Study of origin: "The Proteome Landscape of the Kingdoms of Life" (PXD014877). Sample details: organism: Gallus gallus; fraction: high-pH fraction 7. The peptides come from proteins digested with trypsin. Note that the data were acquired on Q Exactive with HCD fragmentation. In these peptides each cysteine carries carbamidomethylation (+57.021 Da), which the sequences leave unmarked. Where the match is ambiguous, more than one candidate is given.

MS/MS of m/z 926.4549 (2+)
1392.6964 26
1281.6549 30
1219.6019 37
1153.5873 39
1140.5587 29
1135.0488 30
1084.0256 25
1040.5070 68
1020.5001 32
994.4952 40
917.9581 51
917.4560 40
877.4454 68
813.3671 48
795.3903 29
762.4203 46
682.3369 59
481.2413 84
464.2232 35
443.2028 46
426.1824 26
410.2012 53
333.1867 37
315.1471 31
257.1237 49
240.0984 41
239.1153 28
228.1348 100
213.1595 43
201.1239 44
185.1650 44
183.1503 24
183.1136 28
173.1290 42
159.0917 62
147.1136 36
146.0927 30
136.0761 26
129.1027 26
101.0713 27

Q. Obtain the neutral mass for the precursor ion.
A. (m/z − 1.00728) × 2 = 1850.895 Da.

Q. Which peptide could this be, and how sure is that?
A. QQWQQLYDTLNTWK
ID confidence: 99%

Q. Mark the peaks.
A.
101.0713 → a1
129.1027 → y1-H2O
136.0761 → Y immonium
147.1136 → y1
159.0917 → W immonium
228.1348 → internal-LN
239.1153 → b2-H2O
240.0984 → b2-NH3
257.1237 → b2
315.1471 → internal-QW
333.1867 → y2
426.1824 → b3-NH3
443.2028 → b3
762.4203 → y6
795.3903 → b6-NH3
877.4454 → y7
917.4560 → precursor-H2O++
917.9581 → precursor-NH3++
1040.5070 → y8
1153.5873 → y9
1281.6549 → y10
1392.6964 → y11-NH3

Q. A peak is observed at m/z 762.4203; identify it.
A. That's y6 at m/z 762.4203, in other words the last 6 residues (TLNTWK), charge 1+.

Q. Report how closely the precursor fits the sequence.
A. Calculation gives m/z 926.4549, hence an error of +0.1 ppm.

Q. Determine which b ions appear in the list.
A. b2 and b3.